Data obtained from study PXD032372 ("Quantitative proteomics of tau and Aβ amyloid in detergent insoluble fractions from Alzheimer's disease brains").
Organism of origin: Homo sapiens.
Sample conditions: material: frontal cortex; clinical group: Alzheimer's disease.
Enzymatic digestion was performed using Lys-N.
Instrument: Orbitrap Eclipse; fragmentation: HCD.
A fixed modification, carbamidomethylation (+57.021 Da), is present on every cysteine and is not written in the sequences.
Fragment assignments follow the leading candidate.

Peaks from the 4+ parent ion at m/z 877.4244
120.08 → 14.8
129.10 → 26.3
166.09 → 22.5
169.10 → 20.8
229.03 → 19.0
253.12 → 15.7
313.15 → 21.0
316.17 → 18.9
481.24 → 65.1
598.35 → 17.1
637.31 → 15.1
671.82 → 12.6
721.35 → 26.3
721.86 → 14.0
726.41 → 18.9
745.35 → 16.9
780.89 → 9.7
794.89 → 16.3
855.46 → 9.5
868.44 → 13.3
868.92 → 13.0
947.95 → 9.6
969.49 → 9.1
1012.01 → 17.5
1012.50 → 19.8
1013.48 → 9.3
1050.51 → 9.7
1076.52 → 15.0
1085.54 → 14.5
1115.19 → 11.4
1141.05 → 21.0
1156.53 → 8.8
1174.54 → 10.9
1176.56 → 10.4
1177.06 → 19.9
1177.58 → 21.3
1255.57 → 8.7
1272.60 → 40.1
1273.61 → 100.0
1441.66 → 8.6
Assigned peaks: y1 +F (166.09) | y2 +S (253.12) | y17^2 (947.95) | y19^2 +GA (1012.01) | y20^2 +E (1076.52) | y21^2 +E (1141.05) | y22^2 +A (1176.56) | b6 (598.35) | b7 +Q (726.41) | b9 +QD (969.49) | b31^3 (1085.54) | b2-NH3 (169.10) | immonium F (120.08) | y22^2+i (1177.06)
Top hit: KGLAEVQQDGEAEEGATSDGEKKREGVTPWASF
Estimated confidence: fairly confident, 90%
Next best: none
Matched intensity: 29%
Backbone bonds with an ion: 10 of 32
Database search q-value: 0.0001
Protein: A-kinase anchor protein 12 (AKAP12, Q02952)
Organism: Homo sapiens
Order not shown by the fragments: K1-V6, Q8-D9, G10-E11, G15-A16, T17-A31